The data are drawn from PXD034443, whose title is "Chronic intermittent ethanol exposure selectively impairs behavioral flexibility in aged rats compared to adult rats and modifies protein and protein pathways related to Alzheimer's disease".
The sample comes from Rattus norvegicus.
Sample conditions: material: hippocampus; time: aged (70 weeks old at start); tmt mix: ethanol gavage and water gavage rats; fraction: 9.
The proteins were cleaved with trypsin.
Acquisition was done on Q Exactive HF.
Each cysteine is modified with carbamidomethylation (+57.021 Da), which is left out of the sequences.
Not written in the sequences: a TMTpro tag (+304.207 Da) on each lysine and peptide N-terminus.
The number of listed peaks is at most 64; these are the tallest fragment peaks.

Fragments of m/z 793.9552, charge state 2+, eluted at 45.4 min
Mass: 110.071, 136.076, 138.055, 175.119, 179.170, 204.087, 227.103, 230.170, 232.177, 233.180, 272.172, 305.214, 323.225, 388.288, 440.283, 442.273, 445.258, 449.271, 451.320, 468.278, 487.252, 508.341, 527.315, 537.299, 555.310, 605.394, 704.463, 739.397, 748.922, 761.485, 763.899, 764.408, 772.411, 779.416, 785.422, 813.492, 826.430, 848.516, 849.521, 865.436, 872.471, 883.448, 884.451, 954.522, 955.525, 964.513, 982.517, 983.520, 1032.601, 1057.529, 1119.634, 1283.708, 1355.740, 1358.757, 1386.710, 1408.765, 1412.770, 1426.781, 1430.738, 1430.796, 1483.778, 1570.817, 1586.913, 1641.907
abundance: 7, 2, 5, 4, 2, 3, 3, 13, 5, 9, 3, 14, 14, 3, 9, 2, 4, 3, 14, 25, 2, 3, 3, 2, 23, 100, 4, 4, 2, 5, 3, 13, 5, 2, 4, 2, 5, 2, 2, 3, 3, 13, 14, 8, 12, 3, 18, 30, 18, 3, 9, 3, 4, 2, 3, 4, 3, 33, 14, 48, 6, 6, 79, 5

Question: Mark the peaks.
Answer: 451.320 = y1 +K | 508.341 = y2 +G | 605.394 = y3 +P | 704.463 = y4 +V | 761.485 = y5 +G | 848.516 = y6 +S | 1032.601 = y8 +PS | 1119.634 = y9 +S | 468.278 = b1 +Y | 555.310 = b2 +S | 739.397 = b4 +PS | 826.430 = b5 +S | 883.448 = b6 +G | 982.517 = b7 +V | 537.299 = b2-H2O | 865.436 = b6-H2O | 964.513 = b7-H2O | 440.283 = a1 | 527.315 = a2 | 954.522 = a7 | 1586.913 = precursor | 136.076 = Y immonium | 305.214 = intact tag | 849.521 = y6 isotope | 884.451 = b6 isotope

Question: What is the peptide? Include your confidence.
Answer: YSPSSGVPGK (99%)

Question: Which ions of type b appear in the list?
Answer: b1, b2, b4, b5, b6 and b7.

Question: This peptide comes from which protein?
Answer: Tetratricopeptide repeat protein 39B (Ttc39b, D3ZC96), residues 458 to 467.

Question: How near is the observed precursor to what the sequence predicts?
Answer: Computed m/z 793.9553, giving -0.2 ppm error.

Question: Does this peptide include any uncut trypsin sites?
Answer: None were missed.